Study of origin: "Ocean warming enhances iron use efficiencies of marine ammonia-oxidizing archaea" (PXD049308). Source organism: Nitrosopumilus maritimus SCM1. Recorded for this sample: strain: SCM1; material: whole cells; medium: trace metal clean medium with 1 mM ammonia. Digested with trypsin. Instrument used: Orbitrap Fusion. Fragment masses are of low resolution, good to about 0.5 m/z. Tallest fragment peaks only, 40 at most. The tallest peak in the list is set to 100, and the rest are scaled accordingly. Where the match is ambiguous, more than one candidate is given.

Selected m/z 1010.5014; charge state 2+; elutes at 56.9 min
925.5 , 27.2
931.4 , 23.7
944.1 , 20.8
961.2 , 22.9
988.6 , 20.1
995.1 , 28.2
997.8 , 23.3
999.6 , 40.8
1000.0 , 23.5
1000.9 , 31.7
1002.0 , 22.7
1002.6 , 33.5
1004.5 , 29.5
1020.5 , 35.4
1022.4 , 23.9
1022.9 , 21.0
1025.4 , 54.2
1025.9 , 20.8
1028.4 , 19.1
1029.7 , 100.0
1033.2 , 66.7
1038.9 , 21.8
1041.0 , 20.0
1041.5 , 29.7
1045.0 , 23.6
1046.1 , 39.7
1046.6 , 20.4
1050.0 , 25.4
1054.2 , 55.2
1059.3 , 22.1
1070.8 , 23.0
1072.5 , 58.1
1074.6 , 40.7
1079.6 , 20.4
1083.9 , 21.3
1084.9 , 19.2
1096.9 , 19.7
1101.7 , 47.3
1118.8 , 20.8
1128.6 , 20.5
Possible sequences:
* IPEINELYDEIINMGEK: 60%
* another sequence or form: 40%
Fragment ions: none